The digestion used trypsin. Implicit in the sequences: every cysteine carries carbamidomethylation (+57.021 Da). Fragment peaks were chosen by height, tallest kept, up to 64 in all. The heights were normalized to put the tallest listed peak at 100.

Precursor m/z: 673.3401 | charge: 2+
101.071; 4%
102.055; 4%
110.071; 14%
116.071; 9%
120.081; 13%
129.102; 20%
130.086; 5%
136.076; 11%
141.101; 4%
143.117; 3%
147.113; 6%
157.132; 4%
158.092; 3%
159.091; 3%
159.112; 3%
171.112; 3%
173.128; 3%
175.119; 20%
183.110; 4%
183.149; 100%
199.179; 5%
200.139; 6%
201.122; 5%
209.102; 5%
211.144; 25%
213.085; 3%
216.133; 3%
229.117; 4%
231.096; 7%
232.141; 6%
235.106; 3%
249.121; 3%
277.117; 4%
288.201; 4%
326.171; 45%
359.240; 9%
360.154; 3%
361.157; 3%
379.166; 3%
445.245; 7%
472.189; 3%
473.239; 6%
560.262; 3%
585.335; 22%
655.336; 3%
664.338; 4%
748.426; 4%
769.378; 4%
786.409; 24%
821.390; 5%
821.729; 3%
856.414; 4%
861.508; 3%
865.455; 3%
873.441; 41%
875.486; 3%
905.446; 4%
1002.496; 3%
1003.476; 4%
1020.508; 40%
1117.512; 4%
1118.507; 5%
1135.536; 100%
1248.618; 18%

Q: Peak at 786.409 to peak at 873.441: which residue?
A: Difference 87.032, in line with serine (S) (residue mass 87.032).

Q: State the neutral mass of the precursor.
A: 1344.666 Da, which is the difference m/z − 1.00728 multiplied by 2.

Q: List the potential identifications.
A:
1. PIDFSNSPEALR, 99%

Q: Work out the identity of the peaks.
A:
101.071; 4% ?
102.055; 4% imm E
110.071; 14% ?
116.071; 9% ?
120.081; 13% imm F
129.102; 20% ?
130.086; 5% ?
136.076; 11% ?
141.101; 4% ?
143.117; 3% ?
147.113; 6% ?
157.132; 4% ?
158.092; 3% y1-NH3+
159.091; 3% ?
159.112; 3% ?
171.112; 3% ?
173.128; 3% ?
175.119; 20% y1+
183.110; 4% ?
183.149; 100% a2+
199.179; 5% ?
200.139; 6% ?
201.122; 5% internal ID-CO
209.102; 5% ?
211.144; 25% b2+
213.085; 3% ?
216.133; 3% ?
229.117; 4% internal ID
231.096; 7% ?
232.141; 6% ?
235.106; 3% internal FS
249.121; 3% ?
277.117; 4% ?
288.201; 4% y2+
326.171; 45% b3+
359.240; 9% y3+
360.154; 3% ?
361.157; 3% ?
379.166; 3% ?
445.245; 7% a4+
472.189; 3% ?
473.239; 6% b4+
560.262; 3% ?
585.335; 22% y5+
655.336; 3% y6-NH3+
664.338; 4% prec-H2O++
748.426; 4% ?
769.378; 4% y7-NH3+
786.409; 24% y7+
821.390; 5% ?
821.729; 3% ?
856.414; 4% y8-NH3+
861.508; 3% ?
865.455; 3% ?
873.441; 41% y8+
875.486; 3% ?
905.446; 4% ?
1002.496; 3% y9-H2O+
1003.476; 4% y9-NH3+
1020.508; 40% y9+
1117.512; 4% ?
1118.507; 5% y10-NH3+
1135.536; 100% y10+
1248.618; 18% y11+